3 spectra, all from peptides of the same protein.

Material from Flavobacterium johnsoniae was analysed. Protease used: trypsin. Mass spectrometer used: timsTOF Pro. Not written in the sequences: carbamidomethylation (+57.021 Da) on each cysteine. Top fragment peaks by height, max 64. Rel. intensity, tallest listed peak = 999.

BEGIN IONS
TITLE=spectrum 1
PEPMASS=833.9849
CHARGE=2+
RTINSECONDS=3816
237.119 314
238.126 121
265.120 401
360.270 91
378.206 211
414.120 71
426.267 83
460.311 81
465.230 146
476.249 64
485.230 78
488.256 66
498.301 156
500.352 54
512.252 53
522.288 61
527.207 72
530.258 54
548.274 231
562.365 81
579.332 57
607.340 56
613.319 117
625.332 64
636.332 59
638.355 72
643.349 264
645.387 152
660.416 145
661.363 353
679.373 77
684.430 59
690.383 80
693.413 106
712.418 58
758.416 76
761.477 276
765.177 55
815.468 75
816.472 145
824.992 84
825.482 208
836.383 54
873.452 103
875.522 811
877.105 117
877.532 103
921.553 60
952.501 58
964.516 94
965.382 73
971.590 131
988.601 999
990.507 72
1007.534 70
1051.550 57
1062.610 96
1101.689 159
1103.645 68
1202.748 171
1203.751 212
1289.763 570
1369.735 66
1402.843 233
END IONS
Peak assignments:
* 460.31 = y4
* 660.42 = y6
* 761.48 = y7
* 875.52 = y8
* 988.60 = y9
* 1101.69 = y10
* 1202.75 = y11
* 1289.76 = y12
* 645.39 = y12++
* 1402.84 = y13
* 265.12 = b2
* 378.21 = b3
* 465.23 = b4
* 679.37 = b6
* 1007.53 = b9
* 971.59 = y9-NH3
* 693.41 = y13-NH3++
* 548.27 = b5-H2O
* 661.36 = b6-H2O
* 990.51 = b9-NH3
* 237.12 = a2
* 824.99 = precursor-H2O++
* 825.48 = precursor-NH3++
* 1203.75 = y11 13C
Likeliest peptide: TYISTLLNTVTTIVK - 0.99

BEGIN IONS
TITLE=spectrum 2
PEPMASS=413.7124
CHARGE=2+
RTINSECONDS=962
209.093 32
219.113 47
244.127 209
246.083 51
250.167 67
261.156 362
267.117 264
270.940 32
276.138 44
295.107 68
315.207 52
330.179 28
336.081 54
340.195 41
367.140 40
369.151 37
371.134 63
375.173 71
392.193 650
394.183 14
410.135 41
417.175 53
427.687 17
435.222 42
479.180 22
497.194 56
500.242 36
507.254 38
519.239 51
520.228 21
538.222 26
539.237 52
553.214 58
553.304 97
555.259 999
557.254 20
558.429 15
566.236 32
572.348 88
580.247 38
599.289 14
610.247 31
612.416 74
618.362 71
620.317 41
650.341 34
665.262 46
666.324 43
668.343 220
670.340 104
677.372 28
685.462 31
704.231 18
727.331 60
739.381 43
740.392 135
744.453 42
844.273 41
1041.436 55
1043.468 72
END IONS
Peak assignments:
* 261.16 = y2
* 392.19 = y3
* 555.26 = y4
* 668.34 = y5
* 739.38 = y6
* 435.22 = b4
* 244.13 = y2-NH3
* 375.17 = y3-NH3
Likeliest peptide: SAIYMNK - 0.99

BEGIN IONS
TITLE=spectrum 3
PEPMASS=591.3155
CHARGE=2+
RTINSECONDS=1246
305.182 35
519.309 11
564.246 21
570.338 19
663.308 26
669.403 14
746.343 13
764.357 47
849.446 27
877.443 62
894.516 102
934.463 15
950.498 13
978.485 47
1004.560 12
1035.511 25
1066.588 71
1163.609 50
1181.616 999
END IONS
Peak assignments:
* 305.18 = y3
* 519.31 = y5
* 1066.59 = y9
* 564.25 = b4
* 663.31 = b5
* 764.36 = b6
* 877.44 = b7
* 978.49 = b8
* 1035.51 = b9
* 746.34 = b6-H2O
* 849.45 = a7
* 950.50 = a8
* 1181.62 = precursor
Likeliest peptide: DRYEVTITGK - 0.99

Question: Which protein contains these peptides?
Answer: SSD domain-containing protein (SAMN05444388_111102, A0A1M5TET7).

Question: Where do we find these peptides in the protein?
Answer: SAIYMNK (173-179), TYISTLLNTVTTIVK (396-410), DRYEVTITGK (596-605).

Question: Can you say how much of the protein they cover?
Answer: The covered part amounts to 32 of 788 residues (4%).